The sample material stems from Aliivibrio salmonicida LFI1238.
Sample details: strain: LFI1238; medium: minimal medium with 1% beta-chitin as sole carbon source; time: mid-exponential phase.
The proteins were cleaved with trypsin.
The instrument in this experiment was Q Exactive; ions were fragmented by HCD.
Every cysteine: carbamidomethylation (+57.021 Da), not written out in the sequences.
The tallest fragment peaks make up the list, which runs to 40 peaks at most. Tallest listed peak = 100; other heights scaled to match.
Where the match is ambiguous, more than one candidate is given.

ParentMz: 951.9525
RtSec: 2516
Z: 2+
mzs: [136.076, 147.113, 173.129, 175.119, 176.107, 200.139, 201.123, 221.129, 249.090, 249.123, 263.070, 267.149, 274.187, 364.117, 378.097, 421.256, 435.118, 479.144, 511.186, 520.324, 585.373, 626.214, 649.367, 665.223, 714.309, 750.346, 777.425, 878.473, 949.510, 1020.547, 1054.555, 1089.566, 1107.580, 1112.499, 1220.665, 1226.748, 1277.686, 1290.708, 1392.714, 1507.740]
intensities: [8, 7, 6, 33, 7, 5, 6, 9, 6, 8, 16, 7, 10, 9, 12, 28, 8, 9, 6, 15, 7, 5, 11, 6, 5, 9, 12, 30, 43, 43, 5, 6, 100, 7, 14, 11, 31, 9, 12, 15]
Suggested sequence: FTM(+15.99)DDGLSAATQEVFVR
Chance of being right: 99%
Elemental formula: C82H127N21O29S
Calculated mass: 1901.8829 Da
Mass error: +3.9 ppm
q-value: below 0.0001
Taxon: Aliivibrio salmonicida
Observed mass: 1901.890 Da
Order taken from the database: F1-T2
Peak identities:
y10 1107.580
y9 1020.547
y8 949.510
y1 175.119
y12 1277.686
y7 878.473
y3 421.256
M(+15.99)D internal 263.070
y4 520.324
y14 1507.740
y11 1220.665
M(+15.99)DD internal 378.097
y6 777.425
y13 1392.714
y5 649.367
y2 274.187
TM(+15.99)D internal 364.117
a2 221.129
TM(+15.99)DD internal 479.144
b2 249.123
M(+15.99)DDG internal 435.118
LS internal 201.123
LS-CO internal 173.129
b4 511.186
TM(+15.99) internal 249.090
b6-H2O 665.223
y10-H2O 1089.566
b5 626.214